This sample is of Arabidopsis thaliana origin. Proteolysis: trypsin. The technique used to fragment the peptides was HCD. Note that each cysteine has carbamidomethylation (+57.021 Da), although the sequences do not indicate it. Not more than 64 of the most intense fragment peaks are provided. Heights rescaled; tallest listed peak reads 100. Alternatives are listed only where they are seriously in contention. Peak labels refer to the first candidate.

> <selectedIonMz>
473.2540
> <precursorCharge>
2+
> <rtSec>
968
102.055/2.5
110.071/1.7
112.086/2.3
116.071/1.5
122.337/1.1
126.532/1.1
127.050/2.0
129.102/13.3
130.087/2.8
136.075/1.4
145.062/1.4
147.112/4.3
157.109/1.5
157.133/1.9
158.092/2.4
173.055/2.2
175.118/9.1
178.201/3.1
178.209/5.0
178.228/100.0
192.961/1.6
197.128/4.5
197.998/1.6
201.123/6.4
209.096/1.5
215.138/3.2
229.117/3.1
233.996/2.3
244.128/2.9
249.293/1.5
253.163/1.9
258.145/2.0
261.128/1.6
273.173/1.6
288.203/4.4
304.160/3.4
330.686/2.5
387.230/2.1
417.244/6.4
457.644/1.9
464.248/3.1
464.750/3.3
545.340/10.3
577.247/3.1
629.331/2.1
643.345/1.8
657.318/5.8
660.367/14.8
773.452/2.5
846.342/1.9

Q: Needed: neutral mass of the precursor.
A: The expression (m/z − 1.00728) × 2 evaluates to 944.493 Da.

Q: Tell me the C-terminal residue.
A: R, that is, arginine.

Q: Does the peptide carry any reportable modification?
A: No, none to report.

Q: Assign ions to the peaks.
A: 175.118 is y1 +R | 304.160 is y2 +E | 417.244 is y3 +I | 545.340 is y4 +K | 273.173 is y4^2 | 660.367 is y5 +D | 330.686 is y5^2 | 773.452 is y6 +I | 387.230 is y6^2 | 173.055 is b2 +GD | 157.109 is y1-H2O | 158.092 is y1-NH3 | 643.345 is y5-NH3 | 145.062 is a2 | 258.145 is a3 | 464.248 is p-H2O^2 | 102.055 is imm E | 112.086 is imm R-NH3 | 464.750 is p-H2O^2 isotope

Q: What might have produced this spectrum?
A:
* GDIDKIER (confident)

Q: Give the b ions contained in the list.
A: b2.

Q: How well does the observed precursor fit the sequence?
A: We calculate m/z 473.2536, so the error is +0.8 ppm.